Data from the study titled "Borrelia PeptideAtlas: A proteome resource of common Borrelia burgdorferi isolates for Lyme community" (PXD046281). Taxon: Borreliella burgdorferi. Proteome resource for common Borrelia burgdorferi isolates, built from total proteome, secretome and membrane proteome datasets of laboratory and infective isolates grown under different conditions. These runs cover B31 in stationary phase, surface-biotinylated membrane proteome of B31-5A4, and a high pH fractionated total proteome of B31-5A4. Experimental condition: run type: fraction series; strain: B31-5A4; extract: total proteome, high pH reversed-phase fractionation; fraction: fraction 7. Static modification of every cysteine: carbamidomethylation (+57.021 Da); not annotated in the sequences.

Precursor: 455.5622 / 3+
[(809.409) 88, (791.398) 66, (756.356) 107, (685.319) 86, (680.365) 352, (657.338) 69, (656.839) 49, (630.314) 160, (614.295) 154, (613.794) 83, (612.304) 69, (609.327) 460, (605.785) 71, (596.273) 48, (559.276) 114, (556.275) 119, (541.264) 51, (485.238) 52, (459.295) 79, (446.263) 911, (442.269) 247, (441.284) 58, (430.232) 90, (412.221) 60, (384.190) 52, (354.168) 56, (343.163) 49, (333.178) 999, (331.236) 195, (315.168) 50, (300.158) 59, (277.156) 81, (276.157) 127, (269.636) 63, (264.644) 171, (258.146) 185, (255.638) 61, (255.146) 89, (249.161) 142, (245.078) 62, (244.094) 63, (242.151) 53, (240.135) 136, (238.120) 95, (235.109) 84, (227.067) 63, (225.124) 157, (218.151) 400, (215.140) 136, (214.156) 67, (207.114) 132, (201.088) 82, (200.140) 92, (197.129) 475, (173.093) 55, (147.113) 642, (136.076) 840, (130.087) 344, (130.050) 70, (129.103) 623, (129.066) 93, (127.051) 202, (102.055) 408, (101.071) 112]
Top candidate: (+42.01)-TSENPLAYN(+0.98)IAK at M+1
P(correct): 85%
Other contenders: (+42.01)-TSEN(+0.98)PLAYN(+0.98)IAK 5%
Either deamidation, or the instrument picked a heavier isotope.
Formula: C60H94N14O22
Theoretical neutral mass: 1362.6667 Da
Bonds covered: 6 of 11
Residues whose order the peaks leave open: T1-L6
Assigned peaks (top candidate):
102.06  E immonium
129.10  y1-H2O
130.09  y1-NH3
136.08  Y immonium
147.11  y1
200.14  y2-H2O
218.15  y2
300.16  internal N(+0.98)IA
331.24  y3
446.26  y4
609.33  y5
680.37  y6